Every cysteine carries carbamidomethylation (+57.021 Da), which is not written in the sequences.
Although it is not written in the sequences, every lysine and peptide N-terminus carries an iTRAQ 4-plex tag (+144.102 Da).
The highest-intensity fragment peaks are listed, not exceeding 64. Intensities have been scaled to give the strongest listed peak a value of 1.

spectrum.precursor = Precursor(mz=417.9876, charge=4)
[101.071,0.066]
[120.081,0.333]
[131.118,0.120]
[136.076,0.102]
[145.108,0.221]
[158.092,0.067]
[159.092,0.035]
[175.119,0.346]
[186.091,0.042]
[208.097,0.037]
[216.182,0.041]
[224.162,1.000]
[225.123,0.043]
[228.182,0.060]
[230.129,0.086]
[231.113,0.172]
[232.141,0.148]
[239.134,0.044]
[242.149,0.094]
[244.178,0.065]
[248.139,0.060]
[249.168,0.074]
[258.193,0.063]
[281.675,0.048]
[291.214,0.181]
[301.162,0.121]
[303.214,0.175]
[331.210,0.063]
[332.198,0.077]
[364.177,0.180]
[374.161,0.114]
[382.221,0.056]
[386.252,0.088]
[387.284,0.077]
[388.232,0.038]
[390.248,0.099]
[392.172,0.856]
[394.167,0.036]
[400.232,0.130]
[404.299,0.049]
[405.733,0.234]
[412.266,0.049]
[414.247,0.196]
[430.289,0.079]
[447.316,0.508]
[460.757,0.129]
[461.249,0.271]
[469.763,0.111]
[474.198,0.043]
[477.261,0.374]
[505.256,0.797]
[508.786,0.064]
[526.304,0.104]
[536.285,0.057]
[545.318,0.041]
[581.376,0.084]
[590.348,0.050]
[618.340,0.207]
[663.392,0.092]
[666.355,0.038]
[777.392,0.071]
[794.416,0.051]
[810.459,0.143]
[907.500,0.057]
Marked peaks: y(1)+ +R at 175.119, y(2)+ +K at 447.316, y(2)++ at 224.162, y(3)++ +D at 281.675, y(4)+ +T at 663.392, y(4)++ at 332.198, y(5)+ +F at 810.459, y(5)++ at 405.733, y(6)++ +Q at 469.763, y(7)++ +L at 526.304, b(1)+ +S at 232.141, b(2)+ +C at 392.172, b(3)+ +L at 505.256, b(4)+ +L at 618.340, y(1)-NH3+ at 158.092, y(2)-NH3+ at 430.289, y(3)-NH3+ at 545.318, y(6)-H2O++ at 460.757, y(6)-NH3++ at 461.249, b(2)-H2O+ at 374.161, a(2)+ at 364.177, a(3)+ at 477.261, a(4)+ at 590.348, int(LQ) at 242.149, int(DK) at 388.232, imm. Q at 101.071, imm. F at 120.081, whole tag at 145.108
Potential peptides:
#1 SCLLLQFTDKR (99%)
Elemental formula: C68[13C]6H125N19[15N]2O20S; Monoisotopic mass: 1667.9272 Da; Share of listed intensity explained: 70%; Bonds covered: 10 of 10; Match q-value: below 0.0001; Order not fixed by the main ion series: none

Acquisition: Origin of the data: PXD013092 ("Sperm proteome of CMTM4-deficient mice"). Material from Mus musculus was analysed. Sample conditions: material: sperm; itraq mix: Cmtm4 knockout and wild type. Protein digestion was performed with trypsin. MS instrument: Q Exactive.